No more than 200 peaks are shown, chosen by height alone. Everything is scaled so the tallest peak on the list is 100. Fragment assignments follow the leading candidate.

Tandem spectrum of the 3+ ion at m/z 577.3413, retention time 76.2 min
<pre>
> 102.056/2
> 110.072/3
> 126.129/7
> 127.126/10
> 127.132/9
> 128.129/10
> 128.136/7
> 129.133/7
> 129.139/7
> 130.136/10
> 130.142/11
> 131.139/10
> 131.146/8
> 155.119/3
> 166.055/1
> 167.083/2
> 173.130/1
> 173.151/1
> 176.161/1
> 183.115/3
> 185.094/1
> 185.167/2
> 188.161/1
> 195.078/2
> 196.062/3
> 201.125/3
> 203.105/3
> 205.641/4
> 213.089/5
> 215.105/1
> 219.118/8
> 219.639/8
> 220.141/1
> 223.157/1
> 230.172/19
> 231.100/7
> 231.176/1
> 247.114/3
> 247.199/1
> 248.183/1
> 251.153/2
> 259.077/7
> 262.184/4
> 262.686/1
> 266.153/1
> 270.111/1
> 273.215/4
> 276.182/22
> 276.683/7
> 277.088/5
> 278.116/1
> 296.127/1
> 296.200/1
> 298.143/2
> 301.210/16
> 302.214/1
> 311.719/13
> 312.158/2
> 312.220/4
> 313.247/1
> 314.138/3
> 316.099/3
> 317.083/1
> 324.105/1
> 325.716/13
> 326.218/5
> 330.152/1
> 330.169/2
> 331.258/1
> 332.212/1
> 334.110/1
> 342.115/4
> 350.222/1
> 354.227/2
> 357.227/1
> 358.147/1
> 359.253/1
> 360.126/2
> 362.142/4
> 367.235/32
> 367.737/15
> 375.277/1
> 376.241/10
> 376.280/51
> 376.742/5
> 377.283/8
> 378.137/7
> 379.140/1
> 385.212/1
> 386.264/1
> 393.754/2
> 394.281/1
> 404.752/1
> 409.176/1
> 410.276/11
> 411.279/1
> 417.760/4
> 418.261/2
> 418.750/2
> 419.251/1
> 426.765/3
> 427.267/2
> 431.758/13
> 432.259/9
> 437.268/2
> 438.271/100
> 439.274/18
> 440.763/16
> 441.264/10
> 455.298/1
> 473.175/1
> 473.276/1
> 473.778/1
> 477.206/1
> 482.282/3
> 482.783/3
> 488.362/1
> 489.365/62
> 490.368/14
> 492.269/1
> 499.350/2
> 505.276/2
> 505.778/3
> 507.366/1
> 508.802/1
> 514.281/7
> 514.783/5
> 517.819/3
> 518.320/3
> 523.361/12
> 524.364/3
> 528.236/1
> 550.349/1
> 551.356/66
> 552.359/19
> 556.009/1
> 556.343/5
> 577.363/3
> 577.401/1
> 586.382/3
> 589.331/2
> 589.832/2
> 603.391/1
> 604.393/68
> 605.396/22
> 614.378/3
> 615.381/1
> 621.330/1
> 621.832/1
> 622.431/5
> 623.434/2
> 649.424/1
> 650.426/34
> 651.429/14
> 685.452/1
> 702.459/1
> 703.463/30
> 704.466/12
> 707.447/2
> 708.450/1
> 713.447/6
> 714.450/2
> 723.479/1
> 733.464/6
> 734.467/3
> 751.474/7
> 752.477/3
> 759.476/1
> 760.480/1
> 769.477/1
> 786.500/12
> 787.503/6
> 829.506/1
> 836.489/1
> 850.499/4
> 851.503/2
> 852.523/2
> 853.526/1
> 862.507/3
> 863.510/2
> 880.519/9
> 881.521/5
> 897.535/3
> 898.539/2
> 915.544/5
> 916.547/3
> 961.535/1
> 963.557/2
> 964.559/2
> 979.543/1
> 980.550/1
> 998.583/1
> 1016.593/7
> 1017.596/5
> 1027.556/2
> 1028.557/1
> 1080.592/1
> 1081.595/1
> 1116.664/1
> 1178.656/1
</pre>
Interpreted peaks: y1 at 376.280, y2 at 489.365, y3 at 604.393, y4 at 703.463, y5 at 850.499, y6 at 979.543, y7 at 1080.592, b1 at 301.210, b2 at 438.271, b2^2 at 219.639, b3 at 551.356, b3^2 at 276.182, b4 at 650.426, b4^2 at 325.716, b5 at 751.474, b5^2 at 376.241, b6 at 880.519, b6^2 at 440.763, b7 at 1027.556, b7^2 at 514.281, b9^2 at 621.330, y1-NH3 at 359.253, y3-H2O at 586.382, y4-H2O at 685.452, y5-CH4SO at 786.500, y6-CH4SO at 915.544, y6-H2O at 961.535, y7-CH4SO at 1016.593, b5-H2O at 733.464, b5-H2O^2 at 367.235, b6-H2O at 862.507, b6-H2O^2 at 431.758, b7-CH4SO at 963.557, b7-H2O^2 at 505.276, a1 at 273.215, a2 at 410.276, a3 at 523.361, a4 at 622.431, a5 at 723.479, a6 at 852.523, precursor-CH4SO^3 at 556.009, int. VT-CO at 173.130, int. VT-H2O at 183.115, int. VT at 201.125, int. TE-CO at 203.105, int. TE-H2O at 213.089, int. VD at 215.105, int. M[+15.9949]V-CO at 219.118, int. HL-CO at 223.157, int. TE at 231.100, int. M[+15.9949]V at 247.114, int. HL at 251.153, int. EM[+15.9949]-H2O at 259.077, int. EM[+15.9949] at 277.088, int. VTE-H2O at 312.158, int. VTE at 330.169, int. HLV at 350.222, int. TEM[+15.9949]-H2O at 360.126, int. M[+15.9949]VD at 362.142, int. TEM[+15.9949] at 378.137, int. VTEM[+15.9949] at 477.206, immonium E at 102.056, immonium H at 110.072, cleaved tag at 230.172, reporter at 126.129, reporter at 127.126, reporter at 127.132, reporter at 128.129, reporter at 128.136, reporter at 129.133, reporter at 129.139, reporter at 130.136, reporter at 130.142, reporter at 131.139, reporter at 131.146, b2^2 13C at 220.141, cleaved tag 13C at 231.176, b3^2 13C at 276.683, b1 13C at 302.214, b4^2 13C at 326.218, b5-H2O^2 13C at 367.737, b5^2 13C at 376.742, y1 13C at 377.283, int. TEM[+15.9949] 13C at 379.140, a2 13C at 411.279, b6-H2O^2 13C at 432.259, b2 13C at 439.274, b6^2 13C at 441.264, y2 13C at 490.368, b7-H2O^2 13C at 505.778, b7^2 13C at 514.783, a3 13C at 524.364, b3 13C at 552.359, y3 13C at 605.396, b9^2 13C at 621.832, a4 13C at 623.434, b4 13C at 651.429, y4 13C at 704.466, b5-H2O 13C at 734.467, b5 13C at 752.477, y5-CH4SO 13C at 787.503, y5 13C at 851.503, a6 13C at 853.526, b6-H2O 13C at 863.510, b6 13C at 881.521, y6-CH4SO 13C at 916.547, b7-CH4SO 13C at 964.559, y6 13C at 980.550, y7-CH4SO 13C at 1017.596, b7 13C at 1028.557, y7 13C at 1081.595
Call: [+229.1629]-AHLVTEM[+15.9949]VDIK[+229.1629]
Probability: 99%
Chemical formula: C71[13C]8H134N16[15N]2O22S
Calculated mass: 1728.9850 Da
Error: +9.9 ppm
Share of listed intensity explained: 86%
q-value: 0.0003
Protein match: Cob(I)alamin adenosyltransferase (Dhaf_3008, B8FYV8)
Protein's organism: Desulfitobacterium hafniense
Measured neutral mass: 1729.002 Da

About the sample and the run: Organism: Desulfitobacterium hafniense DCB-2. Sample conditions: strain: DCB-2; material: cells; extract: OFF-Gel peptide fraction; fraction: 05. The digest was prepared with trypsin. Fragmentation: HCD; instrument: Orbitrap Fusion Lumos.